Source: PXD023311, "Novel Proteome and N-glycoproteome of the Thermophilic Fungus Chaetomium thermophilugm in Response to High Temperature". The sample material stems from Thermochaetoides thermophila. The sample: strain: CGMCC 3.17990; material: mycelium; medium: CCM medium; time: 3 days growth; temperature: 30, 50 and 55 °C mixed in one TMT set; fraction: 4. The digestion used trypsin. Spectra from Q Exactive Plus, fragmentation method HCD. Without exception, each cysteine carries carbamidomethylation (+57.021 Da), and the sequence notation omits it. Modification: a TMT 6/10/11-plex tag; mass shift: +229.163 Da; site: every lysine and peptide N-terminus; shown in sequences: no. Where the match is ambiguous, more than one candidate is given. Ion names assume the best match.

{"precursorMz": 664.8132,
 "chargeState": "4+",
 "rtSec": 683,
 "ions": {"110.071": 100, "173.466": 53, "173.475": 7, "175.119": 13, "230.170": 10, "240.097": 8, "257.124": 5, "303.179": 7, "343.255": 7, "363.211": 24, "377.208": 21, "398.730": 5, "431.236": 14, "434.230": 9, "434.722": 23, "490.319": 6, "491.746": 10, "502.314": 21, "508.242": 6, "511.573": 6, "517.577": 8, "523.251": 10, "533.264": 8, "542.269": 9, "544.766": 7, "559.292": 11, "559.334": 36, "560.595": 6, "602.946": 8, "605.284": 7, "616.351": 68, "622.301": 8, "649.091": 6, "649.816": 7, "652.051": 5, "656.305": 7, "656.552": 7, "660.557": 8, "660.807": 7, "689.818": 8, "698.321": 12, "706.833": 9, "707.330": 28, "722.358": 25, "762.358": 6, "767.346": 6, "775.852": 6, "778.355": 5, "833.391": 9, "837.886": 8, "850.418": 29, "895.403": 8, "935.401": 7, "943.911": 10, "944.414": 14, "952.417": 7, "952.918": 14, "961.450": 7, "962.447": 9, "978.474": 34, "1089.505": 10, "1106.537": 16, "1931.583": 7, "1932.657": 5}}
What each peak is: imm. H at 110.071 | y1 at 175.119 | intact tag at 230.170 | internal-QQ at 257.124 | y2 at 303.179 | b1 at 343.255 | b5²⁺ at 377.208 | y3 at 431.236 | b6²⁺ at 434.230 | b7²⁺ at 491.746 | b12³⁺ at 517.577 | b8-H2O²⁺ at 533.264 | b8²⁺ at 542.269 | y4 at 559.292 | b3 at 559.334 | b14³⁺ at 602.946 | b4 at 616.351 | y9²⁺ at 622.301 | b10²⁺ at 649.816 | prec-NH3⁴⁺ at 660.557 | prec-NH3⁴⁺ iso1 at 660.807 | b11-H2O²⁺ at 698.321 | b11²⁺ at 707.330 | y5 at 722.358 | b12-NH3²⁺ at 767.346 | b12²⁺ at 775.852 | y12-H2O²⁺ at 778.355 | y6-NH3 at 833.391 | y13²⁺ at 837.886 | y6 at 850.418 | y14²⁺ at 895.403 | y15-NH3²⁺ at 943.911 | y15-NH3²⁺ iso1 at 944.414 | y15²⁺ at 952.417 | y15²⁺ iso1 at 952.918 | y7-NH3 at 961.450 | y7-NH3 iso1 at 962.447 | y7 at 978.474 | y8-NH3 at 1089.505 | y8 at 1106.537
Peptide candidates:
1. ITDGHNN[+0.9840]TQSDHQQQYQQQR (confidence 75%)
2. ITDGHN[+0.9840]NTQSDHQQQYQQQR (confidence 25%)
These differ only in where the modification sits.
From protein: F-box domain-containing protein (CTHT_0006740, G0RYH8); Residues: 88-107